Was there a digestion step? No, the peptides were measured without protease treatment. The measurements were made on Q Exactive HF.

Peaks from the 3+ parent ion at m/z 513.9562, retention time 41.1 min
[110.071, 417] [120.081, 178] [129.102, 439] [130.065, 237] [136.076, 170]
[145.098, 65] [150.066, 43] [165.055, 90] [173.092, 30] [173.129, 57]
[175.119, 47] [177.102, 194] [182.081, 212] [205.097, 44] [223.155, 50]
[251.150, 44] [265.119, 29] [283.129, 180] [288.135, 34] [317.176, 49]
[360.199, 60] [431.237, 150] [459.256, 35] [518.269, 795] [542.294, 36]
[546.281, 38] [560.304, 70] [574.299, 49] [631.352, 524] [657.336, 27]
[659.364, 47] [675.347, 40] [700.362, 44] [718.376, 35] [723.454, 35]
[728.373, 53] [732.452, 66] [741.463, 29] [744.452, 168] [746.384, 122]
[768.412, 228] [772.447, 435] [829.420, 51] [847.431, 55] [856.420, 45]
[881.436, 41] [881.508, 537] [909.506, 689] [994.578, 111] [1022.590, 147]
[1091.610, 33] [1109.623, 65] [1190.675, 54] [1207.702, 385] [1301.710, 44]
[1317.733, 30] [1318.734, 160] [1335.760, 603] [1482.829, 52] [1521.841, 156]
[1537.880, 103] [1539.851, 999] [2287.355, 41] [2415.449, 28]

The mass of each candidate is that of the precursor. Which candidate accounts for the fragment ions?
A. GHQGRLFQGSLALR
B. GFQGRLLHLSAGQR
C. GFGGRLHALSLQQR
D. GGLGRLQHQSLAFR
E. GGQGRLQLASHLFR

The peptide is GFQGRLLHLSAGQR (B). The b and y ion matches total 2 for A, 17 for B, 8 for C, 2 for D and 4 for E.

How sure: 0.99
Fragment annotation:
| m/z | ion |
|---|---|
| 110.071 | imm(H) |
| 120.081 | imm(F) |
| 175.119 | y1 |
| 177.102 | a2 |
| 205.097 | b2 |
| 223.155 | LH-CO internal |
| 251.150 | LH internal |
| 360.199 | y3 |
| 431.237 | y4 |
| 518.269 | y5 |
| 546.281 | b5 |
| 631.352 | y6 |
| 659.364 | b6 |
| 744.452 | a7 |
| 768.412 | y7 |
| 772.447 | b7 |
| 881.508 | a8 |
| 909.506 | b8 |
| 994.578 | y9 |
| 1022.590 | b9 |
| 1091.610 | b10-H2O |
| 1109.623 | b10 |
| 1190.675 | y11-NH3 |
| 1207.702 | y11 |
| 1318.734 | y12-NH3 |
| 1335.760 | y12 |
| 1482.829 | y13 |
| 1539.851 | p |
Probably mixed in: TAKSATWTY (2+, m/z 514.76): b2 173.092, y1 182.081, y2 283.129, b5 459.256, b6 560.304, b7 746.384, b8 847.431, y7 856.420